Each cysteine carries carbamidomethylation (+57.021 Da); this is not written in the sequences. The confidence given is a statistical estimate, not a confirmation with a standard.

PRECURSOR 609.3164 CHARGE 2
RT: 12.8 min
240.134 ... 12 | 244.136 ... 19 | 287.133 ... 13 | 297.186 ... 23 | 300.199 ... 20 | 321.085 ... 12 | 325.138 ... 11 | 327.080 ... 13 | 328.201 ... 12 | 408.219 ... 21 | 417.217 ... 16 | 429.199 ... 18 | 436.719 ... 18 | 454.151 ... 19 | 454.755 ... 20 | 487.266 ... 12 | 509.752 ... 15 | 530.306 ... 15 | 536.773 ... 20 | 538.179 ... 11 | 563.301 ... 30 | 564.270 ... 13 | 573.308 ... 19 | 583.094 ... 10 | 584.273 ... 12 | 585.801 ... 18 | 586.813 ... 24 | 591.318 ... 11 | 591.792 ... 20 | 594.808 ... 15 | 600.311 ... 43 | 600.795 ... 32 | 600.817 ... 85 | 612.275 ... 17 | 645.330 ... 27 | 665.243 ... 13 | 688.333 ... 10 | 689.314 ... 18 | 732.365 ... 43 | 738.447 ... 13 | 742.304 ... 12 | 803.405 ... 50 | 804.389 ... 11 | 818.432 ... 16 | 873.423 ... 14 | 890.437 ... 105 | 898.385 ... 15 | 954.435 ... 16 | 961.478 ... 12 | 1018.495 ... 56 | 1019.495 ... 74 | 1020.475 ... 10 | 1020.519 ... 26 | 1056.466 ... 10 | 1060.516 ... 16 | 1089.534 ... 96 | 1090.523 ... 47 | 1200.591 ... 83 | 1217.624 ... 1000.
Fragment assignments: y3 417.217 | y4 530.306 | y5 645.330 | y6 732.365 | y7 803.405 | y8 890.437 | y9 961.478 | y10 1018.495 | y10 2+ 509.752 | y11 1089.534 | b4 328.201 | b7 573.308 | b8 688.333 | y8-NH3 873.423 | y8-H2O 2+ 436.719 | b3-NH3 240.134 | precursor-H2O 2+ 600.311 | precursor-NH3 2+ 600.795 | precursor 1217.624
Sequences that fit: {"KAGASASDLNQR": "99%"}
Modified residues: none
Monoisotopic mass: 1216.6160 Da
Mass error: +1.8 ppm
Share of listed intensity explained: 65%
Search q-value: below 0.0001
Protein: DUF2059 domain-containing protein (CCNA_02944, A0A0H3CB21)
Location: 77-88
Organism: Caulobacter vibrioides
Observed mass: 1216.618 Da
Stretches of unproven order: N10-R12

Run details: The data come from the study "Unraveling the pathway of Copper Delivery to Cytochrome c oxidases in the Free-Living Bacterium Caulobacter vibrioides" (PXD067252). The sample was obtained from Caulobacter vibrioides NA1000. Experimental condition: strain: NA1000; material: whole cells. Protease for the digest: trypsin. Acquisition was done on timsTOF Pro.